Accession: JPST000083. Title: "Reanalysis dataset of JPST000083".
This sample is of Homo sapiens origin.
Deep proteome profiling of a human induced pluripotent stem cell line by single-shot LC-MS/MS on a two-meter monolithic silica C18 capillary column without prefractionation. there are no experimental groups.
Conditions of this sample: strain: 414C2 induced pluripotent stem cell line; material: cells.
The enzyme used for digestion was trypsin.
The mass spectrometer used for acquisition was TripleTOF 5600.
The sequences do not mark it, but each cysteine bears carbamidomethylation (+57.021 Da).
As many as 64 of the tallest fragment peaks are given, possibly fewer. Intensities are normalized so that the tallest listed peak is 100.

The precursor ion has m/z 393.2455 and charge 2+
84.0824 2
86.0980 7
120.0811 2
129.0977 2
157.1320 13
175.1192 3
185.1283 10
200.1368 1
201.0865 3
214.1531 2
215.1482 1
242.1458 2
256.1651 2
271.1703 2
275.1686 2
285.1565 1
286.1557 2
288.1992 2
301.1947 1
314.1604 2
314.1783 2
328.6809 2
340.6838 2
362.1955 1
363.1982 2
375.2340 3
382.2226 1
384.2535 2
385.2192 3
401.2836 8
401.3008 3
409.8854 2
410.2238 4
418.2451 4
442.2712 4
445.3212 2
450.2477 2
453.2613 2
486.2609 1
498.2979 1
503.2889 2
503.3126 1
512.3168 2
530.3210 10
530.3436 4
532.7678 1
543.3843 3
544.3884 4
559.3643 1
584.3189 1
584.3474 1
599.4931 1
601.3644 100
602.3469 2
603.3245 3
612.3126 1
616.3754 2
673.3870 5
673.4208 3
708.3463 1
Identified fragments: L/I immonium = 86.0980, a2 = 157.1320, y1 = 175.1192, b2 = 185.1283, internal AE = 201.0865, b3 = 256.1651, y2 = 288.1992, y3-NH3 = 384.2535, y3 = 401.2836, b5 = 498.2979, y4-H2O = 512.3168, y4 = 530.3210, y5-NH3 = 584.3474, y5 = 601.3644
What it could be: {"AIAELIR": "high", "ALAELLR": "very low"}
The sequence fits with Ile and with Leu.
Precursor mass error: -5.4 ppm; Intensity explained: 62%